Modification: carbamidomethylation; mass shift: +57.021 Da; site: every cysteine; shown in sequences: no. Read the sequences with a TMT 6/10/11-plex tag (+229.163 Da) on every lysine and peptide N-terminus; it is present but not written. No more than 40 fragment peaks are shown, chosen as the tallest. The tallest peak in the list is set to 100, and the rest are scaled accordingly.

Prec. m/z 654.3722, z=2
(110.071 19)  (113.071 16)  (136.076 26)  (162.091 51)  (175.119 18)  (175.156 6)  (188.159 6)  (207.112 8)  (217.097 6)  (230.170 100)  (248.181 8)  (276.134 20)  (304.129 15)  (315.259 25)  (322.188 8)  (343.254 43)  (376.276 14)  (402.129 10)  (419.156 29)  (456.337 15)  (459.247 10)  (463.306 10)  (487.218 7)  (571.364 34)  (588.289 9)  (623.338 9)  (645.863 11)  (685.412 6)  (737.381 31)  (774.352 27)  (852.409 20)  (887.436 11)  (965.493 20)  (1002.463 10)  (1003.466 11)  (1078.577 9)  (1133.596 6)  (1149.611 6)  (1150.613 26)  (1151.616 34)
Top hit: LIDNCSK
Estimated probability: 99%
Other possibilities: none
Monoisotopic mass: 1306.7321 Da
Intensity explained: 45%
Bond coverage: 6 of 6
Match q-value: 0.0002
Protein: Complement factor I (CFI, A0A8I3Q318)
Protein positions: 507-513
Organism: Canis lupus
Observed mass: 1306.730 Da
Marked peaks:
mz,ion
230.170,tag ion
315.259,a1
343.254,b1
376.276,y1
456.337,b2
463.306,y2
571.364,b3
623.338,y3
645.863,precursor-NH3^2
685.412,b4
737.381,y4
852.409,y5
965.493,y6

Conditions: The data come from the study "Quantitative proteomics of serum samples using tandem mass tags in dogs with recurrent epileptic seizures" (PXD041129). Sample from Canis lupus. The sample: material: serum. Proteins were cut into peptides with trypsin. Data were collected on Q Exactive.